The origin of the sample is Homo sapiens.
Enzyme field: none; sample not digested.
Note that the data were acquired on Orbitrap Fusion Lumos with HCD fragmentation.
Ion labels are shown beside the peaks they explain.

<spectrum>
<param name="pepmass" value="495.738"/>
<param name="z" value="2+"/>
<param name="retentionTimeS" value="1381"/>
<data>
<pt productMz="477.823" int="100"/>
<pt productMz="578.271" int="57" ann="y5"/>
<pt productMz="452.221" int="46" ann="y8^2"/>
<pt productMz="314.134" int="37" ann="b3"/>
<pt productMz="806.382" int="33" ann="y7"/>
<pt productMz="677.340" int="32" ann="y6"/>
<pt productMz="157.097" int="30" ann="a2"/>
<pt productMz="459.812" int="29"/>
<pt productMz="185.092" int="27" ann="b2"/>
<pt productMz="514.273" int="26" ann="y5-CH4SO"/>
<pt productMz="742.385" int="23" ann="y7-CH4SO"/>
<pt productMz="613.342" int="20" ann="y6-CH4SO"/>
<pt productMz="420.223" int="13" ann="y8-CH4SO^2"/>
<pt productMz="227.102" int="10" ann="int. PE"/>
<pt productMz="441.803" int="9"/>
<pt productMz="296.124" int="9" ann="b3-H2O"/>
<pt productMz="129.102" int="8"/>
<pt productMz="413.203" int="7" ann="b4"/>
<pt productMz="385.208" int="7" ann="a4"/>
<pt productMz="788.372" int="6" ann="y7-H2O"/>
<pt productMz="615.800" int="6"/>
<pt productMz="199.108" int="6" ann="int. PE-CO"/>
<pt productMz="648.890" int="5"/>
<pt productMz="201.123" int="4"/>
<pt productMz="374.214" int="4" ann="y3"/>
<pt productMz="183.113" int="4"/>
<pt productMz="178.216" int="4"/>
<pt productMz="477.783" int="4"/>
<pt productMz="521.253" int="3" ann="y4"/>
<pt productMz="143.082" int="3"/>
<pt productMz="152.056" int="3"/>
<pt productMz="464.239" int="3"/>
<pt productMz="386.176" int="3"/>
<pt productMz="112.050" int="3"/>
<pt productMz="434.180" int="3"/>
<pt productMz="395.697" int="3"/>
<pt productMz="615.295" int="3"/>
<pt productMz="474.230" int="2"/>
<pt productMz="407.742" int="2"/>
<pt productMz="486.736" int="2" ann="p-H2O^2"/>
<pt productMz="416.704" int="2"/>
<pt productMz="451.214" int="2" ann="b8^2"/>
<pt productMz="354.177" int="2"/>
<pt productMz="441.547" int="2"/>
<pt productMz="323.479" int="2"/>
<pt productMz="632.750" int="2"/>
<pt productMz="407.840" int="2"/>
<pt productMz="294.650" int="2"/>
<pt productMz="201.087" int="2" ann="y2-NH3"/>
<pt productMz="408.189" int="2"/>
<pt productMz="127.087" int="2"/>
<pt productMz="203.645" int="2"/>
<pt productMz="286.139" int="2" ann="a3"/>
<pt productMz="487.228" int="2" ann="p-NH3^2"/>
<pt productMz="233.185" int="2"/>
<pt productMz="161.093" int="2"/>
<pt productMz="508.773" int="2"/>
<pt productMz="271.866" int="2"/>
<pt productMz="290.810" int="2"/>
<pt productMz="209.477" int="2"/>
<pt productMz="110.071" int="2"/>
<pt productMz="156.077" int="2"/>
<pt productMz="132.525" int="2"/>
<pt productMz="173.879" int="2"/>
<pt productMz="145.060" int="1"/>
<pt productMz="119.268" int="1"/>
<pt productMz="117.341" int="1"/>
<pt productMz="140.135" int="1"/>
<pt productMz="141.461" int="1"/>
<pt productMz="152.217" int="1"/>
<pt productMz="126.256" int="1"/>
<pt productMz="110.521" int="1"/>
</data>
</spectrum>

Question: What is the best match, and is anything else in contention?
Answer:
1. SPEVGM(ox)RQA [0.99]

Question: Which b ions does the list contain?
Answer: b2, b3, b4 and b8.

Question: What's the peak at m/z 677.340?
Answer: The signal at m/z 677.340 is annotated y6: the last 6 residues (VGMRQA), charge 1+.

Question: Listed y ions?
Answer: y3, y4, y5, y6, y7 and y8.

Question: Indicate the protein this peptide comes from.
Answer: Stalled ribosome sensor GCN1 (GCN1, Q92616), residues 2162 to 2170.